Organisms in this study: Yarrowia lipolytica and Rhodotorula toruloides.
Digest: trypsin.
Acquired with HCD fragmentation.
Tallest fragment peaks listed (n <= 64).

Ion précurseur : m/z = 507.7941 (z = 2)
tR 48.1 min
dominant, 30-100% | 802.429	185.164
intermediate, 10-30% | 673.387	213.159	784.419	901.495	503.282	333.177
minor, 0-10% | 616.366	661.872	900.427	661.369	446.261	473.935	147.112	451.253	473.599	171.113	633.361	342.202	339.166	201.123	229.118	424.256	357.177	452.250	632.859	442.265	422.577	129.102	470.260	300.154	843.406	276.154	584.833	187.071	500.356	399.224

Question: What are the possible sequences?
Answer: LVEGLGIGEK (firm)

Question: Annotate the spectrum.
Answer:
129.102,y_1-H2O
147.112,y_1
171.113,internal GL
185.164,a_2
187.071,internal EG
201.123,internal VE-CO
213.159,b_2
229.118,internal VE
276.154,y_2
300.154,internal EGL
333.177,y_3
342.202,b_3
357.177,internal EGLG
399.224,b_4
446.261,y_4
451.253,y_9^2+
503.282,y_5
616.366,y_6
673.387,y_7
784.419,y_8-H2O
802.429,y_8
901.495,y_9

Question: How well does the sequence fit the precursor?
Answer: The m/z calculates to 507.7951, so the error is -2.0 ppm.